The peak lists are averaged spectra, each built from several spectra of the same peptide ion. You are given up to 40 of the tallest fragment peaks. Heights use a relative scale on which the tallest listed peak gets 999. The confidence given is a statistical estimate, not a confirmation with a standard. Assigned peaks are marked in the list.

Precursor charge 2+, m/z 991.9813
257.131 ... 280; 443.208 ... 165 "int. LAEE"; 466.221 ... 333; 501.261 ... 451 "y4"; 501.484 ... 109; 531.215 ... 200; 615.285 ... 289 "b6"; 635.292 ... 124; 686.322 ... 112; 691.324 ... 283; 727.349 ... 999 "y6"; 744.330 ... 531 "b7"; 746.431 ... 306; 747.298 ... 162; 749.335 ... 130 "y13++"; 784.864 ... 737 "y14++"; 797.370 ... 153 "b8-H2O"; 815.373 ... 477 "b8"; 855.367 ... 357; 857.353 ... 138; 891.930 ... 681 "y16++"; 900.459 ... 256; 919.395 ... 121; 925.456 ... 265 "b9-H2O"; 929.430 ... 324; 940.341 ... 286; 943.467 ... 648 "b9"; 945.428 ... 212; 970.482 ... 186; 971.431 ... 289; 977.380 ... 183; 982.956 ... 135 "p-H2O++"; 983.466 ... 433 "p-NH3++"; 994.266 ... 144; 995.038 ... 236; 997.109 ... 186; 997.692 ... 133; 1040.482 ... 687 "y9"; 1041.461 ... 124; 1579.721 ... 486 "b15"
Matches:
1. AETLAEEAKPSEPEPQEK (confidence 99%)
Mods: none
Intensity explained: 59%
Bond coverage: 10 of 17
Residues whose order the peaks leave open: A1-E2, T3-L4, P10-E12, P13-E14, Q16-K18

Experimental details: The biological material was derived from Zea mays. Fragmentation used: CID.